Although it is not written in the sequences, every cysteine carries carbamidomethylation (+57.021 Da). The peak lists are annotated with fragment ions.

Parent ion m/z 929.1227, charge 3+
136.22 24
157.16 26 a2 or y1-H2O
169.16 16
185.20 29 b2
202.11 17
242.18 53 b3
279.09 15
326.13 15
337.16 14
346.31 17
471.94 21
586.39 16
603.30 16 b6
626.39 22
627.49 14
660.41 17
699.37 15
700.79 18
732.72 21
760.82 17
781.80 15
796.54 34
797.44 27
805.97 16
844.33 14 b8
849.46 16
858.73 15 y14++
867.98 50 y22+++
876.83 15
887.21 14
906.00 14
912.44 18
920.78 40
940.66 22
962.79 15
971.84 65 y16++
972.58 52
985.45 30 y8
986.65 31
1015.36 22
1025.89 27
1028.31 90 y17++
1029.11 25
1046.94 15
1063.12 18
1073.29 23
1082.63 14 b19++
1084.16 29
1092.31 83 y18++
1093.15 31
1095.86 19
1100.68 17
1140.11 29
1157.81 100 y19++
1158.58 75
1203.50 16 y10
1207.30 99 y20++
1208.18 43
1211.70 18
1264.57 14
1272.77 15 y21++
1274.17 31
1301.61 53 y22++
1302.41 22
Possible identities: {"ALGMVMQLPERDKLSMSFEQMTSR": "99%"}
Modified residues: none
Elemental formula: C117H197N33O37S4
Calculated monoisotopic mass: 2784.3431 Da
Species: Methylorubrum extorquens

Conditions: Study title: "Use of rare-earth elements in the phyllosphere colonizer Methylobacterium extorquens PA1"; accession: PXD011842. Taxon: Methylorubrum extorquens PA1. The sample: strain: PA1; material: bacterial cells. Cleaved with trypsin. Instrument: Orbitrap Fusion, HCD. Low-resolution MS/MS; allow 0.5 m/z on fragment masses.